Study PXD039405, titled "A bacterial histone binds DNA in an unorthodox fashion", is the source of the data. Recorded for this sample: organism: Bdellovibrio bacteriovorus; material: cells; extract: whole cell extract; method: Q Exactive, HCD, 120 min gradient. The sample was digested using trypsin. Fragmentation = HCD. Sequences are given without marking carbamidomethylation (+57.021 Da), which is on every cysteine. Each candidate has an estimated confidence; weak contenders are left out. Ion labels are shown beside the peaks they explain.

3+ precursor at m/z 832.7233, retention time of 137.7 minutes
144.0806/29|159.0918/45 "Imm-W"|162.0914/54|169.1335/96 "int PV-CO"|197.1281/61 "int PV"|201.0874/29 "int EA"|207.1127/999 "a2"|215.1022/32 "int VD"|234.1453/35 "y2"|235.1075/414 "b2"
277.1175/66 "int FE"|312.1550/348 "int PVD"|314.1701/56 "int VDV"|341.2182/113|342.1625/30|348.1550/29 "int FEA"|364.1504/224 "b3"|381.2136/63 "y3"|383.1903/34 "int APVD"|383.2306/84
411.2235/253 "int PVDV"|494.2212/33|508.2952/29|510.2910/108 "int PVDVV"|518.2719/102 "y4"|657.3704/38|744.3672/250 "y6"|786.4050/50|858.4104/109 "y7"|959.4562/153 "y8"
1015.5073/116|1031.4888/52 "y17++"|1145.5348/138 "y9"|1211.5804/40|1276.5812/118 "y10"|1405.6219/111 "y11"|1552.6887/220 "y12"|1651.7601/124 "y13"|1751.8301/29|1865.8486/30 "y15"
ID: SFEAPVDVVFEMWTNPEHFSK, 0.99
Elemental formula: C116H162N26O34S
Calculated mass: 2495.1467 Da
Explained intensity: 87%
Bond coverage: 15 of 20
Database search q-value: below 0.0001
Stretches of unproven order: S1-F2, P5-V6, D7-V8, P16-E17, S20-K21